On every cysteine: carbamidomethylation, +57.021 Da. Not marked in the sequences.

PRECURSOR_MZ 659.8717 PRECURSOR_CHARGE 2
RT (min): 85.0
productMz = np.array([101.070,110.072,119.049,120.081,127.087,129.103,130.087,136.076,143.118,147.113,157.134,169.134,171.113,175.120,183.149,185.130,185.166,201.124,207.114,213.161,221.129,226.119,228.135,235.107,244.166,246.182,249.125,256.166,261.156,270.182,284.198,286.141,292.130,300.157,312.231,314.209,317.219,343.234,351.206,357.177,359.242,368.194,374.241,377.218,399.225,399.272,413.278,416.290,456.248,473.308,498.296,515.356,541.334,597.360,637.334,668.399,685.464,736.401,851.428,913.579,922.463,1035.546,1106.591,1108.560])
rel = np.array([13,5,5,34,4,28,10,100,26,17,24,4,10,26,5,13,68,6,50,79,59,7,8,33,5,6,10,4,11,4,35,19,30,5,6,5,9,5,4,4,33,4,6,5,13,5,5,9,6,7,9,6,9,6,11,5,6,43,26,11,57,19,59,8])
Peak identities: y(1) +R = 175.120 | y(3) +AL = 359.242 | y(5) +YD = 637.334 | y(6) +V = 736.401 | y(7) +D = 851.428 | y(8) +A = 922.463 | y(9) +I = 1035.546 | y(10) +A = 1106.591 | b(2) +IV = 213.161 | b(3) +A = 284.198 | a(2) = 185.166 | internal-VA-CO = 143.118 | internal-AI-CO = 157.134 | internal-VA = 171.113 | internal-AI = 185.130 | internal-AIA = 256.166 | internal-ADV = 286.141 | internal-IAD = 300.157 | internal-IADV = 399.225 | immonium Y = 136.076
Likeliest peptide: IVAIADVYDALR (firm)
Monoisotopic mass: 1317.7293 Da
Mass error: -0.3 ppm
Bond coverage: 8 of 11
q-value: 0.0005
Probable second peptide in the scan: YAGIGDIIVVAVK/2 at m/z 659.40, with y(1) = 147.113 | b(2) = 235.107 | y(2) = 246.182 | b(3) = 292.130 | y(3) = 317.219 | y(4) = 416.290 | y(5) = 515.356 | y(9) = 913.579

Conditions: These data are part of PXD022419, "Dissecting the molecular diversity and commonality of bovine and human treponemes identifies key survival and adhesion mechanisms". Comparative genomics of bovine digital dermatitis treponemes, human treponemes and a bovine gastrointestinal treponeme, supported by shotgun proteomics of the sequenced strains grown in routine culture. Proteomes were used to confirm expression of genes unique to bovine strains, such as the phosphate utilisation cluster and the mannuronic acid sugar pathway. The sample: organism: Treponema sp. T19; material: cell pellet. The protein sample was treated with trypsin for digestion. Tandem mass spectra were obtained on Q Exactive.